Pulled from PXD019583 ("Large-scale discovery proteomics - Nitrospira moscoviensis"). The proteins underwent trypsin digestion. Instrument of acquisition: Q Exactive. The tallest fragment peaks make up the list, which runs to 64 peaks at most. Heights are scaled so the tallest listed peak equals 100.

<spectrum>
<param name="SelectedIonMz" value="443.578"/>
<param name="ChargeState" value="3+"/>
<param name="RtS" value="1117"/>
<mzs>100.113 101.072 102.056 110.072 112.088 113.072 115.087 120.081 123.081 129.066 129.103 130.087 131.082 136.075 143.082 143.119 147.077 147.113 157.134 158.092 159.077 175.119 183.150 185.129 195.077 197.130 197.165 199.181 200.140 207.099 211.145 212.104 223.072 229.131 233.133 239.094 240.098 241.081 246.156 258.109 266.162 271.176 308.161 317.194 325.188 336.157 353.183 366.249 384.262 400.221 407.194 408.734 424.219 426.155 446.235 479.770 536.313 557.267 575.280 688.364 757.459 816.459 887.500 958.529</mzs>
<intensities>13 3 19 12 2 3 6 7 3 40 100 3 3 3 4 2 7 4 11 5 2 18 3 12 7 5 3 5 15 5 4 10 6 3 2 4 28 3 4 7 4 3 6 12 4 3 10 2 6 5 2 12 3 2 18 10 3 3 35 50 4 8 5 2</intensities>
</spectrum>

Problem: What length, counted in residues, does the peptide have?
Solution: Peptide length = 12 residues.

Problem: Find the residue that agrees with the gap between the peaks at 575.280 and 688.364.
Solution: With a residue mass of 113.084, leucine or isoleucine (L/I) matches the gap of 113.084.

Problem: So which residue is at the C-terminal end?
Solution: The residue is arginine (R).

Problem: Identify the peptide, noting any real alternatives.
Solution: EQLAAKLEEAAR
P(correct): 0.99

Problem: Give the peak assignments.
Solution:
Q immonium 101.072
a1 102.056
R-NH3 immonium 112.088
internal AA-CO 115.087
internal AA 143.082
internal LA-CO 157.134
y1-NH3 158.092
y1 175.119
internal LA 185.129
internal AK 200.140
y2-NH3 229.131
b2-H2O 240.098
b2-NH3 241.081
y2 246.156
b2 258.109
internal AAK 271.176
y3 317.194
b3-H2O 353.183
internal LAAK 384.262
y7-NH3^2 400.221
y7^2 408.734
b4-H2O 424.219
y4 446.235
y9^2 479.770
y10^2 536.313
y5-H2O 557.267
y5 575.280
y6 688.364
y7 816.459
y8 887.500
y9 958.529

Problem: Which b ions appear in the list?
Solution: b2.